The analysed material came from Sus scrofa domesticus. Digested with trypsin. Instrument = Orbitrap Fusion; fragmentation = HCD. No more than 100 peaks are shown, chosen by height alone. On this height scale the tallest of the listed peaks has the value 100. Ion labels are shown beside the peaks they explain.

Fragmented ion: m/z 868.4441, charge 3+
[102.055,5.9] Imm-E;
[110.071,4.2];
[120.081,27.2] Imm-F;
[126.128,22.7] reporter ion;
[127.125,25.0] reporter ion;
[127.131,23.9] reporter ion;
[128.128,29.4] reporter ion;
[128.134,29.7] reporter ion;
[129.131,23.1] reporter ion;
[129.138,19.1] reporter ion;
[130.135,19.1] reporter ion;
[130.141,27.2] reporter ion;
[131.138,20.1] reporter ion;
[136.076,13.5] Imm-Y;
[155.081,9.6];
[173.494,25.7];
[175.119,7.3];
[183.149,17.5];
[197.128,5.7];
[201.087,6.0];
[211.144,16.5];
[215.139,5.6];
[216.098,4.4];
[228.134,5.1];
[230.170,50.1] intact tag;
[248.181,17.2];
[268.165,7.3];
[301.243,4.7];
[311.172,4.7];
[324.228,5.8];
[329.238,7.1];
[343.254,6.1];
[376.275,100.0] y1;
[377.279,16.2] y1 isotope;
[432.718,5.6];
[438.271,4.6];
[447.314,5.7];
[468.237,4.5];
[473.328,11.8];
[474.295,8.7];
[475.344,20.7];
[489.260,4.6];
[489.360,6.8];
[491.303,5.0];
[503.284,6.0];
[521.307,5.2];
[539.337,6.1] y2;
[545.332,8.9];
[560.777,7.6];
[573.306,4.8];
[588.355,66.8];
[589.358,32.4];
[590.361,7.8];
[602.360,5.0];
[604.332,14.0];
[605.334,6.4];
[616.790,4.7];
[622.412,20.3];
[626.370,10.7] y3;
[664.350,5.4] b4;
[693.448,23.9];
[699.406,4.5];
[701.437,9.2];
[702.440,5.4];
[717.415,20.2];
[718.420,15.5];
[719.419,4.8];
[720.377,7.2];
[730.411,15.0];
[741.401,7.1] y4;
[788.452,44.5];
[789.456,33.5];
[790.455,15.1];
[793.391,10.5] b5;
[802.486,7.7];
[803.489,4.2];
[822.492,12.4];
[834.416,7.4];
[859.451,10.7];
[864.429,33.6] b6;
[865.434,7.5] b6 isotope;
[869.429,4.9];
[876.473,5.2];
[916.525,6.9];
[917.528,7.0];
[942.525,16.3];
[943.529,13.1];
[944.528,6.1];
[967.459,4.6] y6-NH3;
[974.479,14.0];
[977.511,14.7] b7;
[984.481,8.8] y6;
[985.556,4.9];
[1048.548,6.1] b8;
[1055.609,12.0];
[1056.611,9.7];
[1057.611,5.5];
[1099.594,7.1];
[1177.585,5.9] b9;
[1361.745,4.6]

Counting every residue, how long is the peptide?
Length: 19 residues.

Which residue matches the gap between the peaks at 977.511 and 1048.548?
The gap is 71.037, which matches alanine (A), residue mass 71.037.

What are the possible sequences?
{"(tmt)-TAFDEAIAELDTLNEDSYK(tmt)": "99%"}

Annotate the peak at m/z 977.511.
What appears at m/z 977.511 is b7, namely the first 7 residues (TAFDEAI), charge 1+.

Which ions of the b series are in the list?
b4, b5, b6, b7, b8 and b9.

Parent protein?
Tyrosine 3-monooxygenase/tryptophan 5-monooxygenase activation protein theta (YWHAQ, A0A5G2QM17), residues 191 to 209 (not unique: other genes encoding it, 1).

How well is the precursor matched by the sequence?
Theory gives m/z 868.4425; the error is then +1.9 ppm.